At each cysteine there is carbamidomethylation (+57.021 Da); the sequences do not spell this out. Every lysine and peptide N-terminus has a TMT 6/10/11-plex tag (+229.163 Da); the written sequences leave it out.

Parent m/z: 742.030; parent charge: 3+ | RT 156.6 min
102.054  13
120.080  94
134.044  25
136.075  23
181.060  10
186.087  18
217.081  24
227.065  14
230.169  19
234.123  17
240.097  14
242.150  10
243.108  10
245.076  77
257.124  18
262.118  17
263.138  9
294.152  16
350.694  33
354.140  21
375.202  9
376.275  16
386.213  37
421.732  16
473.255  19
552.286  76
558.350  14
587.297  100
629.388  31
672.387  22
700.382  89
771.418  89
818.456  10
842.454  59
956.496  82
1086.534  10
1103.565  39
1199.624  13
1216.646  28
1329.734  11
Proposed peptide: NENLAANFLLQQNFDED [very high, 99%]
Modifications: only the fixed ones
Formula: C94[13C]4H147N24[15N]O34
Intensity explained: 71%
Cleavages seen: 10 of 16
From protein: UV excision repair protein RAD23 (RAD23B, A0ABI7WU66)
Species: Felis catus
Precursor neutral mass: 2223.068 Da
Peaks accounted for: 587.297 [b3+], 120.080 [imm. F], 700.382 [b4+], 771.418 [b5+], 956.496 [b7+], 245.076 [y2-H2O+], 842.454 [b6+], 1103.565 [b8+], 1216.646 [b9+], 134.044 [y1+], 672.387 [a4+], 473.255 [b2+], 230.169 [intact tag], 186.087 [internal AN], 257.124 [internal QQ], 262.118 [internal NF], 234.123 [internal NF-CO], 1199.624 [b9-NH3+], 102.054 [imm. E], 1329.734 [b10+], 242.150 [internal LQ], 243.108 [internal QN], 1086.534 [b8-NH3+], 375.202 [internal NFL]

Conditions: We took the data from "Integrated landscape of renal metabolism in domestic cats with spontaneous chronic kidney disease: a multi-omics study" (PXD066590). Species: Felis catus. The study profiles metabolic reprogramming in the kidneys of domestic cats with spontaneous chronic kidney disease, comparing healthy controls, early-stage (IRIS 1/2) and late-stage (IRIS 3/4) CKD. Renal cortex and medulla proteomes were measured with TMT 6-plex multiplexing, with pooled reference channels in every set, alongside serum metabolomics and tissue RNA-seq. The sample: material: kidney cortex. The protease here was trypsin. Data were collected on Orbitrap Fusion Lumos.